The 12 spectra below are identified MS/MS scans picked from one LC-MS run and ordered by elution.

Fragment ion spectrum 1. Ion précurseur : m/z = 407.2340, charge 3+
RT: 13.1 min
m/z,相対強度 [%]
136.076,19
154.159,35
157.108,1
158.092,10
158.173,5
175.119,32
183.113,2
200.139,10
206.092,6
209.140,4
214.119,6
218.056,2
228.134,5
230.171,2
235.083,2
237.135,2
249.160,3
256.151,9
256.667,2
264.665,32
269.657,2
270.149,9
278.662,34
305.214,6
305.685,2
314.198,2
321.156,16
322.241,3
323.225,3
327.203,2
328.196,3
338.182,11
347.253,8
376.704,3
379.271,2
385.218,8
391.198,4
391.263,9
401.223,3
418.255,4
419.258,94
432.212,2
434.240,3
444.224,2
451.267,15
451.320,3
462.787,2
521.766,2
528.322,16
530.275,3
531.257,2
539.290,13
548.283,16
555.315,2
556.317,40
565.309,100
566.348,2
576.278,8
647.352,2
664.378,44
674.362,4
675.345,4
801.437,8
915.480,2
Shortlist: {"(tmtpro)-NHVNLYR": "confident"}
Calculated mass: 1218.6794 Da | Precursor error: +0.6 ppm | Intensity explained: 78% | Source protein: Phospholipid-transporting ATPase IA (Atp8a1, P70704)
Assigned peaks: [(175.119, "y1"), (338.182, "y2"), (451.267, "y3"), (565.309, "y4"), (664.378, "y5"), (801.437, "y6"), (401.223, "y6++"), (419.258, "b1"), (556.317, "b2"), (278.662, "b2++"), (328.196, "b3++"), (385.218, "b4++"), (157.108, "y1-H2O"), (158.092, "y1-NH3"), (321.156, "y2-NH3"), (434.240, "y3-NH3"), (548.283, "y4-NH3"), (647.352, "y5-NH3"), (539.290, "b2-NH3"), (269.657, "b2-H2O++"), (270.149, "b2-NH3++"), (376.704, "b4-NH3++"), (391.263, "a1"), (528.322, "a2"), (200.139, "internal NL-CO"), (209.140, "internal HV-CO"), (214.119, "internal VN"), (228.134, "internal NL"), (237.135, "internal HV"), (327.203, "internal VNL"), (391.198, "internal NLY"), (136.076, "imm. Y"), (305.214, "intact tag")]

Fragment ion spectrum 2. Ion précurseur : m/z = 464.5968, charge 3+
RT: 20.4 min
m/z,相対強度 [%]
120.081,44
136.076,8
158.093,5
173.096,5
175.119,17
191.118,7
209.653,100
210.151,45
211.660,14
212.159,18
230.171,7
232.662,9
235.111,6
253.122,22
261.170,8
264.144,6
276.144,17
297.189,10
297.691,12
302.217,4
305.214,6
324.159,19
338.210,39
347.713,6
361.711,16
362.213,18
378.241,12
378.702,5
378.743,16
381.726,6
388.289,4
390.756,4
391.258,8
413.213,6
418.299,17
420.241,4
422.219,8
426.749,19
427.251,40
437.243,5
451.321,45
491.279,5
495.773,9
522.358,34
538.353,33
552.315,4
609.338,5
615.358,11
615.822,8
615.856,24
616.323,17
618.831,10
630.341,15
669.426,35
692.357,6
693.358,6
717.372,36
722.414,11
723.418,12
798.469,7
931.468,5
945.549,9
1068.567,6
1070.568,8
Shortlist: {"(tmtpro)-RVDSPMLNR": "probable"}
Calculated mass: 1390.7676 Da | Precursor error: +0.7 ppm | Intensity explained: 15% | Source protein: Serine/threonine-protein kinase BRSK2 (Brsk2, Q69Z98)
Assigned peaks: [(175.119, "y1"), (630.341, "y5"), (717.372, "y6"), (931.468, "y8"), (338.210, "b3++"), (381.726, "b4++"), (495.773, "b6++"), (552.315, "b7++"), (609.338, "b8++"), (158.093, "y1-NH3"), (305.214, "intact tag")]

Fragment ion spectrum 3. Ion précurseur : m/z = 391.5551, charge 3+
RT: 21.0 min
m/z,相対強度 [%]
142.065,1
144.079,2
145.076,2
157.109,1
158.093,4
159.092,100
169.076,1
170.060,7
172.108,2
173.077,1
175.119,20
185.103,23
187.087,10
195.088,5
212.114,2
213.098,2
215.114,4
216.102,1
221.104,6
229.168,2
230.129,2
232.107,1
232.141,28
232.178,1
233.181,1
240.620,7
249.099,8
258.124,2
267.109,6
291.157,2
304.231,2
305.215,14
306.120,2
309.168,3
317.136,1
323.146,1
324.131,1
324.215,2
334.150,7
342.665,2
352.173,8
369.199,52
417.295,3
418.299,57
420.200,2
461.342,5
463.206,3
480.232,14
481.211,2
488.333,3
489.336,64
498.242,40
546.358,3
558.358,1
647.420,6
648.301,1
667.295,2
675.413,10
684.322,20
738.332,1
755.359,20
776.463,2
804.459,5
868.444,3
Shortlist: {"(tmtpro)-LAWEHGR": "confident"}
Calculated mass: 1171.6423 Da | Precursor error: +1.0 ppm | Intensity explained: 88% | Source protein: Dedicator of cytokinesis protein 3 (Dock3, Q8CIQ7)
Assigned peaks: [(175.119, "y1"), (232.141, "y2"), (369.199, "y3"), (185.103, "y3++"), (498.242, "y4"), (684.322, "y5"), (342.665, "y5++"), (755.359, "y6"), (418.299, "b1"), (489.336, "b2"), (675.413, "b3"), (804.459, "b4"), (157.109, "y1-H2O"), (158.093, "y1-NH3"), (215.114, "y2-NH3"), (352.173, "y3-NH3"), (480.232, "y4-H2O"), (481.211, "y4-NH3"), (240.620, "y4-H2O++"), (667.295, "y5-NH3"), (334.150, "y5-NH3++"), (738.332, "y6-NH3"), (461.342, "a2"), (647.420, "a3"), (776.463, "a4"), (195.088, "internal HG"), (230.129, "internal AW-CO"), (249.099, "internal EH-H2O"), (258.124, "internal AW"), (267.109, "internal EH"), (306.120, "internal EHG-H2O"), (324.131, "internal EHG"), (159.092, "imm. W"), (305.215, "intact tag")]

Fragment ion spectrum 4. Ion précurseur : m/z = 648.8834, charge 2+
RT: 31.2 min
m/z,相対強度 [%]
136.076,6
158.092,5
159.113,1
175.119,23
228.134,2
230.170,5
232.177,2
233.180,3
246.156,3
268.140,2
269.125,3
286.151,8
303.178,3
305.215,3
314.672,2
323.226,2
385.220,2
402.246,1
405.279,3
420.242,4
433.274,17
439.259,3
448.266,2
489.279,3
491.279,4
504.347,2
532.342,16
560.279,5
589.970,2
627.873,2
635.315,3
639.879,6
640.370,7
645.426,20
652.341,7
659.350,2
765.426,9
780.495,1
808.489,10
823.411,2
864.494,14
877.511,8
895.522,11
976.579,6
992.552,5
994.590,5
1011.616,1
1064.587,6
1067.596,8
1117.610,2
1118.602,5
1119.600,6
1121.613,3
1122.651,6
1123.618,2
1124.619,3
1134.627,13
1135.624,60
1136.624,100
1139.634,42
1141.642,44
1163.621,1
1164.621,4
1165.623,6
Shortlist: {"(tmtpro)-QVIYSVQR": "confident"}
Calculated mass: 1295.7522 Da | Precursor error: +0.0 ppm | Intensity explained: 36% | Source protein: G-protein coupled receptor-associated protein LMBRD2 (Lmbrd2, Q8C561)
Assigned peaks: [(175.119, "y1"), (303.178, "y2"), (402.246, "y3"), (489.279, "y4"), (652.341, "y5"), (765.426, "y6"), (864.494, "y7"), (433.274, "b1"), (532.342, "b2"), (645.426, "b3"), (808.489, "b4"), (895.522, "b5"), (994.590, "b6"), (1122.651, "b7"), (158.092, "y1-NH3"), (286.151, "y2-NH3"), (385.220, "y3-NH3"), (635.315, "y5-NH3"), (877.511, "b5-H2O"), (976.579, "b6-H2O"), (405.279, "a1"), (504.347, "a2"), (780.495, "a4"), (639.879, "prec-H2O++"), (640.370, "prec-NH3++"), (136.076, "imm. Y"), (305.215, "intact tag")]

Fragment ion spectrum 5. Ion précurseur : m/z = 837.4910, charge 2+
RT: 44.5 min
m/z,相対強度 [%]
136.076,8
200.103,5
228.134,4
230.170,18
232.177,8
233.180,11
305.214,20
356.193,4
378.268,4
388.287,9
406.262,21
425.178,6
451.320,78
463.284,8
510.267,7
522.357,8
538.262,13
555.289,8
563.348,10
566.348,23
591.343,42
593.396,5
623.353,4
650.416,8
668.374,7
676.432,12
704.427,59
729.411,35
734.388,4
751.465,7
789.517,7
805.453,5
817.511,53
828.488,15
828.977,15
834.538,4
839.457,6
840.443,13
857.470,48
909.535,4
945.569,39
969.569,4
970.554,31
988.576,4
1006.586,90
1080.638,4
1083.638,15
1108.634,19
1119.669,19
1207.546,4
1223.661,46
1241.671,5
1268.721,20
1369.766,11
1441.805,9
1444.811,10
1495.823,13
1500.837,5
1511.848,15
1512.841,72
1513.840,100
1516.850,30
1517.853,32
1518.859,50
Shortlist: {"(tmtpro)-TGQLIQYDK(tmtpro)": "confident"}
Calculated mass: 1672.9645 Da | Precursor error: +1.7 ppm | Intensity explained: 51% | Source protein: Probable E3 ubiquitin-protein ligase HERC4 (Herc4, Q6PAV2)
Assigned peaks: [(451.320, "y1"), (566.348, "y2"), (729.411, "y3"), (857.470, "y4"), (970.554, "y5"), (1083.638, "y6"), (1268.721, "y8"), (406.262, "b1"), (463.284, "b2"), (591.343, "b3"), (704.427, "b4"), (817.511, "b5"), (945.569, "b6"), (1108.634, "b7"), (1223.661, "b8"), (839.457, "y4-H2O"), (840.443, "y4-NH3"), (378.268, "a1"), (563.348, "a3"), (676.432, "a4"), (789.517, "a5"), (1080.638, "a7"), (828.488, "prec-H2O++"), (828.977, "prec-NH3++"), (136.076, "imm. Y"), (305.214, "intact tag")]

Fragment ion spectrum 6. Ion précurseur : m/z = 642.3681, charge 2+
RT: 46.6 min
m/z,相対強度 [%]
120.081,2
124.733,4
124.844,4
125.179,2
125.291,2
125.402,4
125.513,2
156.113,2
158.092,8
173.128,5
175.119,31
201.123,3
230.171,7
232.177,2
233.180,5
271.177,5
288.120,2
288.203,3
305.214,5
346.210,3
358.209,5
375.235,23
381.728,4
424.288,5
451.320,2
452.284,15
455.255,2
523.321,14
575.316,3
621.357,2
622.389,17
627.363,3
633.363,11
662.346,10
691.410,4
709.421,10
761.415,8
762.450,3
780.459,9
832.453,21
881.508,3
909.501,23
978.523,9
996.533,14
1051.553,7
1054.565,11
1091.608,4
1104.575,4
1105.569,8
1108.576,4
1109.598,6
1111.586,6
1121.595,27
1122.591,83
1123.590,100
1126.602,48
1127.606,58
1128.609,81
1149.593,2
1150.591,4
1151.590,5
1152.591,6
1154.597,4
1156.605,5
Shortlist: {"(tmtpro)-FAVSAESLR": "confident"}
Calculated mass: 1282.7206 Da | Precursor error: +0.8 ppm | Intensity explained: 34% | Source protein: Cytoplasmic dynein 1 light intermediate chain 2 (Dync1li2, Q6PDL0)
Assigned peaks: [(175.119, "y1"), (288.203, "y2"), (375.235, "y3"), (575.316, "y5"), (662.346, "y6"), (761.415, "y7"), (832.453, "y8"), (452.284, "b1"), (523.321, "b2"), (622.389, "b3"), (709.421, "b4"), (780.459, "b5"), (909.501, "b6"), (996.533, "b7"), (158.092, "y1-NH3"), (271.177, "y2-NH3"), (358.209, "y3-NH3"), (691.410, "b4-H2O"), (762.450, "b5-H2O"), (978.523, "b7-H2O"), (1091.608, "b8-H2O"), (424.288, "a1"), (881.508, "a6"), (633.363, "prec-H2O++"), (288.120, "internal SAE"), (120.081, "imm. F"), (305.214, "intact tag")]

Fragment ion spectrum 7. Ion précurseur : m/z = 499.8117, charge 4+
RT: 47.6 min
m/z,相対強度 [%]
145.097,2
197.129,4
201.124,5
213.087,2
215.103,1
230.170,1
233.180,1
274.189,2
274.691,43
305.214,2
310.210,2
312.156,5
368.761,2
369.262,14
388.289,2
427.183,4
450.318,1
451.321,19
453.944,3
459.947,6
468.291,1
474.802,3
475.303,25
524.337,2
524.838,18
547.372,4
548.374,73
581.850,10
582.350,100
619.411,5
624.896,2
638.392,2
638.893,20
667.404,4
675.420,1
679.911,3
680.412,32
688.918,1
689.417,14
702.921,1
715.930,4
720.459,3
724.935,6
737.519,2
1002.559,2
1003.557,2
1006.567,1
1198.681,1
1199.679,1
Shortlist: {"(tmtpro)-K(tmtpro)PDVDITAPK(tmtpro)": "confident"}
Calculated mass: 1995.2186 Da | Precursor error: -0.5 ppm | Intensity explained: 85% | Source protein: AHNAK nucleoprotein (Ahnak, E9Q616)
Assigned peaks: [(451.321, "y1"), (548.374, "y2"), (274.691, "y2++"), (619.411, "y3"), (310.210, "y3++"), (720.459, "y4"), (737.519, "b1"), (369.262, "b1++"), (475.303, "b3++"), (524.838, "b4++"), (582.350, "b5++"), (638.893, "b6++"), (689.417, "b7++"), (724.935, "b8++"), (680.412, "b7-H2O++"), (715.930, "b8-H2O++"), (213.087, "internal PD"), (215.103, "internal DV"), (312.156, "internal PDV"), (427.183, "internal PDVD"), (305.214, "intact tag")]

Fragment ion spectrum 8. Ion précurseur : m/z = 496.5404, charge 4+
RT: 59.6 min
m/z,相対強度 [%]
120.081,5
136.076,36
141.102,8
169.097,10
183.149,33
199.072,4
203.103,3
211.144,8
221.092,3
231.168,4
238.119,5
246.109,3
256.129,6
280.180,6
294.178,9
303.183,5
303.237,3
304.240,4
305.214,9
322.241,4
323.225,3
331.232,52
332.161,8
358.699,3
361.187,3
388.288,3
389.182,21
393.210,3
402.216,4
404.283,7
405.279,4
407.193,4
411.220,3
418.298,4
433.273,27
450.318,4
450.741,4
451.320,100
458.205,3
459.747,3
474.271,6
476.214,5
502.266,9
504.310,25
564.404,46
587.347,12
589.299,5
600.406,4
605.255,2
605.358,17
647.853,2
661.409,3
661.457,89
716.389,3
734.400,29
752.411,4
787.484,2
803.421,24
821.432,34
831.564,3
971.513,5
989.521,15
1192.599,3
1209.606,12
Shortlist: {"(tmtpro)-QATESPAYGIPLK(tmtpro)": "confident"}
Calculated mass: 1982.1334 Da | Precursor error: -0.4 ppm | Intensity explained: 82% | Source protein: Receptor expression-enhancing protein 3 (Reep3, Q99KK1)
Assigned peaks: [(451.320, "y1"), (564.404, "y2"), (661.457, "y3"), (331.232, "y3++"), (831.564, "y5"), (433.273, "b1"), (504.310, "b2"), (605.358, "b3"), (734.400, "b4"), (821.432, "b5"), (989.521, "b7"), (1209.606, "b9"), (587.347, "b3-H2O"), (716.389, "b4-H2O"), (803.421, "b5-H2O"), (971.513, "b7-H2O"), (405.279, "a1"), (141.102, "internal PA-CO"), (169.097, "internal PA"), (183.149, "internal IP-CO"), (211.144, "internal IP"), (221.092, "internal YG"), (238.119, "internal SPA-H2O"), (256.129, "internal SPA"), (332.161, "internal PAY"), (389.182, "internal PAYG"), (502.266, "internal PAYGI"), (136.076, "imm. Y"), (305.214, "intact tag")]

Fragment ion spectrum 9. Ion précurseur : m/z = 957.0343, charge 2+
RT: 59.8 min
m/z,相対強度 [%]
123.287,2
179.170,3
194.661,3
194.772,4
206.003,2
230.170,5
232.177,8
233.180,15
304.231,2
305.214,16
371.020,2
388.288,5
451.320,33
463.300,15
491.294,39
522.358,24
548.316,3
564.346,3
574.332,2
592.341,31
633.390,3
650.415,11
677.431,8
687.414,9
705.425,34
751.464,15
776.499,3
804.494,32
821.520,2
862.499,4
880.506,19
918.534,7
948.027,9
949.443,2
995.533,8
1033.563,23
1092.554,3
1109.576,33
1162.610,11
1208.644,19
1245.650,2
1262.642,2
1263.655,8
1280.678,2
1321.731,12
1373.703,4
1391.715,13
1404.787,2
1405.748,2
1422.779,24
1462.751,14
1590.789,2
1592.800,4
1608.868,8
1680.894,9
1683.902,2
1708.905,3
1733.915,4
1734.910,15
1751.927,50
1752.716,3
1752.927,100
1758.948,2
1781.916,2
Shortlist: {"(tmtpro)-WTLVNDETQAK(tmtpro)": "confident"}
Calculated mass: 1912.0551 Da | Precursor error: -0.6 ppm | Intensity explained: 65% | Source protein: Serine/threonine-protein kinase mTOR (Mtor, Q9JLN9)
Assigned peaks: [(451.320, "y1"), (522.358, "y2"), (650.415, "y3"), (751.464, "y4"), (880.506, "y5"), (995.533, "y6"), (1109.576, "y7"), (1208.644, "y8"), (1321.731, "y9"), (1422.779, "y10"), (491.294, "b1"), (592.341, "b2"), (705.425, "b3"), (804.494, "b4"), (918.534, "b5"), (1033.563, "b6"), (1162.610, "b7"), (1263.655, "b8"), (1391.715, "b9"), (1462.751, "b10"), (633.390, "y3-NH3"), (862.499, "y5-H2O"), (1092.554, "y7-NH3"), (1405.748, "y10-NH3"), (574.332, "b2-H2O"), (687.414, "b3-H2O"), (1245.650, "b8-H2O"), (1373.703, "b9-H2O"), (463.300, "a1"), (564.346, "a2"), (677.431, "a3"), (776.499, "a4"), (948.027, "prec-H2O++"), (305.214, "intact tag")]

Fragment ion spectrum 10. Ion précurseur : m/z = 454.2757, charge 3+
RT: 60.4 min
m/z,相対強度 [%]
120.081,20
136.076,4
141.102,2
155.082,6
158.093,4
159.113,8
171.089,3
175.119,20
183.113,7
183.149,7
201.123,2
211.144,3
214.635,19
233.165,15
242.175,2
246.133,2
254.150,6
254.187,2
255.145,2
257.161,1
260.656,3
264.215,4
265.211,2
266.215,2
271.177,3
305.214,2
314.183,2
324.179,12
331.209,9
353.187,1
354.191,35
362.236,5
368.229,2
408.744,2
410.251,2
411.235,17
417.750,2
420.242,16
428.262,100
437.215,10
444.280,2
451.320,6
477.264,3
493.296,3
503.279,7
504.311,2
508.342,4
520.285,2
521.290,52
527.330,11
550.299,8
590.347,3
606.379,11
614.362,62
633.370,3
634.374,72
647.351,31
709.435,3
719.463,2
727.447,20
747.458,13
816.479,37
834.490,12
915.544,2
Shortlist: {"(tmtpro)-DTLLSVPGVR": "confident"}
Calculated mass: 1359.8047 Da | Precursor error: +0.5 ppm | Intensity explained: 71% | Source protein: Probable proton-coupled zinc antiporter SLC30A3 (Slc30a3, P97441)
Assigned peaks: [(175.119, "y1"), (331.209, "y3"), (428.262, "y4"), (214.635, "y4++"), (527.330, "y5"), (614.362, "y6"), (727.447, "y7"), (420.242, "b1"), (521.290, "b2"), (634.374, "b3"), (747.458, "b4"), (834.490, "b5"), (158.093, "y1-NH3"), (257.161, "y2-NH3"), (314.183, "y3-NH3"), (410.251, "y4-H2O"), (411.235, "y4-NH3"), (709.435, "y7-H2O"), (503.279, "b2-H2O"), (816.479, "b5-H2O"), (915.544, "b6-H2O"), (493.296, "a2"), (606.379, "a3"), (719.463, "a4"), (155.082, "internal PG"), (183.113, "internal LS-H2O"), (201.123, "internal LS"), (254.150, "internal VPG"), (305.214, "intact tag")]

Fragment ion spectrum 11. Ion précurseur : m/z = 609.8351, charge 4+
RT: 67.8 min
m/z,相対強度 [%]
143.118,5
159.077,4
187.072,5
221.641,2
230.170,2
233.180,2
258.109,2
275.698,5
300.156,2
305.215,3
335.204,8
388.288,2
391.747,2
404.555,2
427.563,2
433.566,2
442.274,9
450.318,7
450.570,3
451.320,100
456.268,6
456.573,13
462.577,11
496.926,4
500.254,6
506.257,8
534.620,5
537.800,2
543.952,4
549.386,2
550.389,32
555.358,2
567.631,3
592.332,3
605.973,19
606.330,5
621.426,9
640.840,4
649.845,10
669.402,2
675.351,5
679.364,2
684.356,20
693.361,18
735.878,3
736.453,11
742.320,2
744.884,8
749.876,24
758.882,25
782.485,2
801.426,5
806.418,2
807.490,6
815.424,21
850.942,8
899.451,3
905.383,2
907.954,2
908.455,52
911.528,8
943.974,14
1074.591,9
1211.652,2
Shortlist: {"(tmtpro)-HLNLEYHSSMIADAVK(tmtpro)": "confident"}
Calculated mass: 2435.3128 Da | Precursor error: -0.6 ppm | Intensity explained: 86% | Source protein: Isocitrate dehydrogenase [NAD] subunit, mitochondrial (Idh3b, Q91VA7)
Assigned peaks: [(451.320, "y1"), (550.389, "y2"), (275.698, "y2++"), (621.426, "y3"), (736.453, "y4"), (807.490, "y5"), (442.274, "b1"), (221.641, "b1++"), (555.358, "b2"), (669.402, "b3"), (335.204, "b3++"), (782.485, "b4"), (391.747, "b4++"), (911.528, "b5"), (456.268, "b5++"), (1074.591, "b6"), (537.800, "b6++"), (1211.652, "b7"), (606.330, "b7++"), (404.555, "b7+++"), (649.845, "b8++"), (433.566, "b8+++"), (693.361, "b9++"), (462.577, "b9+++"), (758.882, "b10++"), (506.257, "b10+++"), (815.424, "b11++"), (543.952, "b11+++"), (850.942, "b12++"), (567.631, "b12+++"), (908.455, "b13++"), (605.973, "b13+++"), (943.974, "b14++"), (640.840, "b8-H2O++"), (684.356, "b9-H2O++"), (749.876, "b10-H2O++"), (806.418, "b11-H2O++"), (899.451, "b13-H2O++"), (159.077, "internal AD-CO"), (187.072, "internal AD"), (258.109, "internal ADA"), (300.156, "internal IAD"), (305.215, "intact tag")]

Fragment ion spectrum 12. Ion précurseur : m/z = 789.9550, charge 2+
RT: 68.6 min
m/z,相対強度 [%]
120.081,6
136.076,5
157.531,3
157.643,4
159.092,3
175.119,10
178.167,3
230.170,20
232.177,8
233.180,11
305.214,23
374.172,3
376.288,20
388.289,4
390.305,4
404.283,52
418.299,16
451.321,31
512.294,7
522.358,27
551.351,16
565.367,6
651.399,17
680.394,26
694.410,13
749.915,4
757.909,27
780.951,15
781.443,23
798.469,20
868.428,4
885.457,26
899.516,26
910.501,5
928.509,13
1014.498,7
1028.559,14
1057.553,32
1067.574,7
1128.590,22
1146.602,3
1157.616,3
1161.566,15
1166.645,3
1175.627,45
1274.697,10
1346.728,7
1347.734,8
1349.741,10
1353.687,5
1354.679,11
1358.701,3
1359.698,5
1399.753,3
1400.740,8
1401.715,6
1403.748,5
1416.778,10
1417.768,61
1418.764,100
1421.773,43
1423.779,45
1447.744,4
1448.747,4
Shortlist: {"(tmtpro)-VFETFEAK(tmtpro)": "confident"}
Calculated mass: 1577.8950 Da | Precursor error: +0.3 ppm | Intensity explained: 43% | Source protein: Tyrosine 3-monooxygenase (Th, P24529)
Assigned peaks: [(451.321, "y1"), (522.358, "y2"), (651.399, "y3"), (798.469, "y4"), (899.516, "y5"), (1028.559, "y6"), (1175.627, "y7"), (404.283, "b1"), (551.351, "b2"), (680.394, "b3"), (781.443, "b4"), (928.509, "b5"), (1057.553, "b6"), (1128.590, "b7"), (1157.616, "y7-H2O"), (910.501, "b5-H2O"), (376.288, "a1"), (780.951, "prec-H2O++"), (120.081, "imm. F"), (305.214, "intact tag")]

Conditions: Species of origin: Mus musculus. Proximity biotinylation with an Arl13b-TurboID knock-in mouse was used to map the proteome of primary cilia in brain and compare it with kidney cilia. Streptavidin-enriched biotinylated proteins from TurboID and control tissues were quantified by multiplexed TMTpro proteomics after high-pH fractionation. Recorded for this sample: extract: streptavidin-enriched biotinylated proteins; fraction: fraction 7. Protease used: trypsin. Which fragmentation method? HCD.